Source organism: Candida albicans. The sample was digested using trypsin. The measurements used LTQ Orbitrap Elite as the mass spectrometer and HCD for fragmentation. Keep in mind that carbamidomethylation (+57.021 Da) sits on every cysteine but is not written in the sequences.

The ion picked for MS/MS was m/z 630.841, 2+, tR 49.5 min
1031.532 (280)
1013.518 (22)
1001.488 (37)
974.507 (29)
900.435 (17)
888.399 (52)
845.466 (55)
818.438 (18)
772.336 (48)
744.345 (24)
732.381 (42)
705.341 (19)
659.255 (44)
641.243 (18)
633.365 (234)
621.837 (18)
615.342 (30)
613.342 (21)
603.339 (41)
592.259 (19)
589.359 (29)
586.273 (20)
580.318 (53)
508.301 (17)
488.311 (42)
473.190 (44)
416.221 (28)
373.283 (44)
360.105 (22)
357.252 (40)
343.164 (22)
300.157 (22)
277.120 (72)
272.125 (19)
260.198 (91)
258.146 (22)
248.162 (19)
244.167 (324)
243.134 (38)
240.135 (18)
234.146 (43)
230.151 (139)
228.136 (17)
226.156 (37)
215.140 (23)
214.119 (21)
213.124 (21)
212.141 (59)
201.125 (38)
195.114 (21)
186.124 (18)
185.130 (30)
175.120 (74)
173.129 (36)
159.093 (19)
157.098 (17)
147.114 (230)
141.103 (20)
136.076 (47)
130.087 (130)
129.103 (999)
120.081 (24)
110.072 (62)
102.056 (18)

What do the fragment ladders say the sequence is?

The neutral mass calculated from the precursor m/z 630.841 and charge 2+ is 1259.667 Da.

y series, read from the C-terminus, beginning at water plus a proton (19.018):
y1 147.114: +128.096 = K
y2 260.198: +113.084 = L/I
y3 373.283: +113.085 = L/I
y4 488.311: +115.028 = D
y5 603.339: +115.028 = D
y6 732.381: +129.042 = E
y7 845.466: +113.085 = L/I
y8 974.507: +129.041 = E
y9 1031.532: +57.025 = G
Intact peptide (MH+) less the final y ion: 229.14 = a gap that could be K + T

b fragments, read from the N-terminus, starting with one proton (1.007):
b2 230.151: +229.144 = a gap that could be K + T
b? 416.221: +186.070 = a gap that could be W, or A + D, or E + G
b? 888.399: +472.178 = an unread stretch
b? 1001.488: +113.089 = L/I
Gap from the last b ion to MH+ - H2O: 241.18 = a gap that could be K + L/I

From these steps alone: <gap 229.144>GELEDDLLK. L stands for leucine or isoleucine, which have the same mass.

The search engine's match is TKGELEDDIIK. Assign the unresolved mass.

229.144: TK, 229.143 by calculation
Its calculated mass is 1259.661 Da, and the precursor gives 1259.667.

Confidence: high
Peak identities: 102.06 immonium E | 129.10 y1-H2O | 130.09 y1-NH3 | 147.11 y1 | 212.14 b2-H2O | 213.12 b2-NH3 | 230.15 b2 | 260.20 y2 | 300.16 int. GEL | 360.11 int. EDD | 373.28 y3 | 416.22 b4 | 473.19 int. LEDD | 488.31 y4 | 580.32 y10++ | 603.34 y5 | 621.84 precursor-H2O++ | 732.38 y6 | 845.47 y7 | 888.40 b8 | 974.51 y8 | 1001.49 b9 | 1013.52 y9-H2O | 1031.53 y9